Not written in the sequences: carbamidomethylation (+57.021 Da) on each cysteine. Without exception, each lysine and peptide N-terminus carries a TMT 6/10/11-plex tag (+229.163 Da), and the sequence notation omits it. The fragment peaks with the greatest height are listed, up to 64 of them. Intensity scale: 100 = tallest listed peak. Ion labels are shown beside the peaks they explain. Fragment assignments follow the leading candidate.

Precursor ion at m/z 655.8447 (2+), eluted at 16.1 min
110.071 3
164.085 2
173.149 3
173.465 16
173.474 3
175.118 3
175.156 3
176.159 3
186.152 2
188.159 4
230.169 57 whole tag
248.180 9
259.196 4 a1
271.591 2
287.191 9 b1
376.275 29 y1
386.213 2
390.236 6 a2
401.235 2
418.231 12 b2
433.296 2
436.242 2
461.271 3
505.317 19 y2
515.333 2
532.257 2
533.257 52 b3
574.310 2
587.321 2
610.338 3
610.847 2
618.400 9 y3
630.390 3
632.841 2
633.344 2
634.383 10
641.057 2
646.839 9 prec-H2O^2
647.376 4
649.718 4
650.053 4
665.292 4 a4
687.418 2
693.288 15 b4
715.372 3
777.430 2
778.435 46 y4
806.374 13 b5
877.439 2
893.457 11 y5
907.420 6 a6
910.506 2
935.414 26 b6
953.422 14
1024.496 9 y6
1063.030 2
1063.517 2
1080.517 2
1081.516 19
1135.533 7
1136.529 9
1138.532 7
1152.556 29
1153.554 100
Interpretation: GMDCIEK
Conf.: secure
Competing matches: none
Mods: only the fixed ones | Mass error: -2.1 ppm | Share of listed intensity explained: 52% | Bond coverage: 6 of 6 | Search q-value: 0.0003 | Species: Chaetomium thermophilum

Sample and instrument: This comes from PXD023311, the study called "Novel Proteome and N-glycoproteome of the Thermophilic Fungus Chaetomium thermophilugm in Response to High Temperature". Organism(s): Thermochaetoides thermophila. Enzymatic digestion was performed using trypsin. Note that the data were acquired on Q Exactive Plus with HCD fragmentation.